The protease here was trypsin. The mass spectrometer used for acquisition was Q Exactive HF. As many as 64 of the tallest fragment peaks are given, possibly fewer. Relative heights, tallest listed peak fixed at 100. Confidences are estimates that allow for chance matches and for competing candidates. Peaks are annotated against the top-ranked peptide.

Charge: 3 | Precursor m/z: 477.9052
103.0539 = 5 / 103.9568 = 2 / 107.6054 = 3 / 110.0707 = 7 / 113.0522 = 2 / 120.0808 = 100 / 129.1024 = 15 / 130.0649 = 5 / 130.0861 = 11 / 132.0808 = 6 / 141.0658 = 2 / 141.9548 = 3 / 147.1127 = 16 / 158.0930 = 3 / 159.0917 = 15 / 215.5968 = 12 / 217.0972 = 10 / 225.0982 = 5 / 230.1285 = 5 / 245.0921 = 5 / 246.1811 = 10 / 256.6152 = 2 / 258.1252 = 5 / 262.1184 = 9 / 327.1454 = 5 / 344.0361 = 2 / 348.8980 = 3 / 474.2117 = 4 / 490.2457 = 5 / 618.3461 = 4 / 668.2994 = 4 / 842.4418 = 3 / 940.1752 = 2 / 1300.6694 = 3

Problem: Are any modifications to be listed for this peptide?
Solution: Modifications to report: none.

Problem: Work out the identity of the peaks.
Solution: y1 (147.1127); y2 (246.1811); y4 (490.2457); y5 (618.3461); y7 (842.4418); b2 (262.1184); y1-H2O (129.1024); y1-NH3 (130.0861); b2-NH3 (245.0921); int SH (225.0982); int AW-CO (230.1285); int AW (258.1252); immonium H (110.0707); immonium F (120.0808); immonium W (159.0917)

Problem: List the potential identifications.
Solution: FNAWASHKDEVK
Confidence: 99%

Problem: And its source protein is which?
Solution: GMP synthase [glutamine-hydrolyzing] subunit A (guaAA, Q58970), residues 119 to 130.

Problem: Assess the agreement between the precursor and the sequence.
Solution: The expected m/z is 477.9054, making the error -0.3 ppm.

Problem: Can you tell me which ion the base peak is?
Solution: The ion immonium F gives the peak at m/z 120.0808; it corresponds to the immonium ion of phenylalanine.

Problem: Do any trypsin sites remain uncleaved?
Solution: The sequence shows 1: after K8.